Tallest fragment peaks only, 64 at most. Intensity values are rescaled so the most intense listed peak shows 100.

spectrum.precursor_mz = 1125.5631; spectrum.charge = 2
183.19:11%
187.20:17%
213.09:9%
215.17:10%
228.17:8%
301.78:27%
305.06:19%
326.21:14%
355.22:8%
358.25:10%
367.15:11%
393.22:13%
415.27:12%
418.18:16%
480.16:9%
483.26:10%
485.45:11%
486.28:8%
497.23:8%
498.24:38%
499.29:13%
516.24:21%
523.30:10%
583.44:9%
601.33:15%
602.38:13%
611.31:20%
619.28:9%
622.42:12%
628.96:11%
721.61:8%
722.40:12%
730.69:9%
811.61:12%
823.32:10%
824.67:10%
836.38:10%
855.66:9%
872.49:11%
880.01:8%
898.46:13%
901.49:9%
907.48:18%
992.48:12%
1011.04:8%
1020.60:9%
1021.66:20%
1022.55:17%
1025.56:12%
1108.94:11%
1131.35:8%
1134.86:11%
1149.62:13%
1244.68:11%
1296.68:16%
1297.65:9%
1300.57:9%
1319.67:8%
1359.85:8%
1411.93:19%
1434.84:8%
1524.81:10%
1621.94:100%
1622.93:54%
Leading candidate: TIDEGLPLDFEIADVVASSMK
ID confidence: 0.99
Chemical formula: C99H160N22O35S | Protein match: Glutamine synthetase catalytic region (Ccel_0561, B8I719) | Observed mass: 2249.112 Da | Residues the ladder does not order: T1-I2, D3-G5, L8-D9, D14-V15, A17-K21
Labelled peaks: 187.20 [a2], 215.17 [b2], 498.24 [b5-18], 499.29 [b5-18 13C], 516.24 [b5], 523.30 [y5], 601.33 [a6], 611.31 [b6-18], 622.42 [y6], 811.61 [y15^2+ or a8], 836.38 [y8], 907.48 [y9], 1020.60 [y10], 1149.62 [y11], 1296.68 [y12], 1297.65 [y12 13C], 1524.81 [y14], 1621.94 [y15], 1622.93 [y15 13C]

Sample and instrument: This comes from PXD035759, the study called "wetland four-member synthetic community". The protease used was trypsin. How were the spectra acquired? On LTQ Orbitrap Elite, using HCD. Fragment m/z values are accurate only to about 0.5.